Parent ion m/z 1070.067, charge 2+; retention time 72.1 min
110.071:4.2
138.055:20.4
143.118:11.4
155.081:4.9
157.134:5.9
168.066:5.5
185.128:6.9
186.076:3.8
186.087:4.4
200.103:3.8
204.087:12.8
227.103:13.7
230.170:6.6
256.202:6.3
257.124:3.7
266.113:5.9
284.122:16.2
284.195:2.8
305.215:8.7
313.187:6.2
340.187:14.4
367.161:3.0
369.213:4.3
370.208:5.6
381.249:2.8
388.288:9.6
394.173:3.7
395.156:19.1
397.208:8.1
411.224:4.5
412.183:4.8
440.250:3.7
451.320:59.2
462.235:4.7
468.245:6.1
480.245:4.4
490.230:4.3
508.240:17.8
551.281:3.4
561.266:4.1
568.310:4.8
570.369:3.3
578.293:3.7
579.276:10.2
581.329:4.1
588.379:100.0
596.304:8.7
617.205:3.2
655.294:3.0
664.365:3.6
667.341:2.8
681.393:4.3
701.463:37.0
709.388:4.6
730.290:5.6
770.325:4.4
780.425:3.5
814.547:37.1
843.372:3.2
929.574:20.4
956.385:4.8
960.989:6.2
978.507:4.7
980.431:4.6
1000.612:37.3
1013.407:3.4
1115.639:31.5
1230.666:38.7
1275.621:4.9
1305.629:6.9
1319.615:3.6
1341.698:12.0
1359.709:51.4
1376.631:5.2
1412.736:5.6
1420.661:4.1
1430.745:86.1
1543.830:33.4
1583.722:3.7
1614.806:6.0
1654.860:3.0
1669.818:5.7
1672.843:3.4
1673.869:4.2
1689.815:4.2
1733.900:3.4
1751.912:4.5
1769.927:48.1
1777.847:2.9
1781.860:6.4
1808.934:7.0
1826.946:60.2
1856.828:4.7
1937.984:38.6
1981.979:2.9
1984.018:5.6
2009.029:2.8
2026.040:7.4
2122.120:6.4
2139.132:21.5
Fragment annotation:
451.320 y_1+
588.379 y_2+
701.463 y_3+
814.547 y_4+
929.574 y_5+
1000.612 y_6+
1115.639 y_7+
1230.666 y_8+
1359.709 y_9+
1430.745 y_10+
1543.830 y_11+
1769.927 y_13+
1826.946 y_14+
2026.040 y_16+
185.128 b_2+
313.187 b_3+
370.208 b_4+
596.304 b_6+
709.388 b_7+
780.425 b_8+
570.369 y_2-H2O+
1341.698 y_9-H2O+
1412.736 y_10-H2O+
1654.860 y_12-H2O+
1751.912 y_13-H2O+
1808.934 y_14-H2O+
1937.984 y_15-NH3+
2009.029 y_16-NH3+
578.293 b_6-H2O+
579.276 b_6-NH3+
1420.661 b_14-H2O+
157.134 a_2+
568.310 a_6+
681.393 a_7+
2139.132 prec+
155.081 int(GP)
186.087 int(QG)
200.103 int(AQ)
227.103 int(PE)
257.124 int(AQG)
266.113 int(GPE-H2O)
284.122 int(GPE)
340.187 int(PEL)
397.208 int(GPEL)
411.224 int(PELA)
412.183 int(QGPE)
655.294 int(PELAED)
110.071 Imm-H
305.215 cleaved tag
Leading candidate: LAQGPELAEDDADLLHK(+304.21)
Assignment confidence: 99%
Share of listed intensity explained: 76%
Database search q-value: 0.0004
Protein: Actin-binding protein WASF1 (Wasf1, Q5BJU7)
Organism: Rattus norvegicus
Neutral mass: 2138.119 Da

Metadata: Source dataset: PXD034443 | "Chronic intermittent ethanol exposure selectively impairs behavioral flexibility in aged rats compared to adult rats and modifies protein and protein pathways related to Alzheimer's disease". The analysed material came from Rattus norvegicus. Enzymatic digestion was performed using trypsin. Tandem mass spectra were obtained on Q Exactive HF.